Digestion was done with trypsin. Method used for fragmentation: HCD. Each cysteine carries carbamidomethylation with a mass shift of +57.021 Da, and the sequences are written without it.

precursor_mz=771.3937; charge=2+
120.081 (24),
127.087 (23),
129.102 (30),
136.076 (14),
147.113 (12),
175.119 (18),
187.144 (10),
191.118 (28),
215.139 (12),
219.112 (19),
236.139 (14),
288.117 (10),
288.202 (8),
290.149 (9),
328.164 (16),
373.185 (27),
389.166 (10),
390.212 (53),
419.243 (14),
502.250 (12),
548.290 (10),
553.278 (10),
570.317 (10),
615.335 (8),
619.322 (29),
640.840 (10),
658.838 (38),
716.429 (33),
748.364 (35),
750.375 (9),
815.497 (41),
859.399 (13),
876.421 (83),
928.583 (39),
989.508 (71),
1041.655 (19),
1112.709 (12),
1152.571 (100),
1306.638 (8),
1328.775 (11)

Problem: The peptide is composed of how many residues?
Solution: Peptide length = 12 residues.

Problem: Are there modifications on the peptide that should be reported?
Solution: Yes, the peptide bears carbamylation on the N-terminus.

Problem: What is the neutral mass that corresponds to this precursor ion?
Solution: 1540.773 Da = 2 × (m/z − 1.00728).

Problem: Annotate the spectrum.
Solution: 120.081 is Imm-F, 136.076 is Imm-Y, 175.119 is y1, 288.202 is y2, 373.185 is b3-NH3, 390.212 is b3, 419.243 is y3, 548.290 is y4, 553.278 is b4, 619.322 is y5, 640.840 is y10++, 748.364 is y6, 859.399 is y7-NH3, 876.421 is y7, 989.508 is y8, 1152.571 is y9

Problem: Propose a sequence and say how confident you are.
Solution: [Carbamyl]-AFKYIQEAEMLR - 0.99

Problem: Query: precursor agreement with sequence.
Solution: m/z calculated: 771.3927. Resulting error: +1.3 ppm.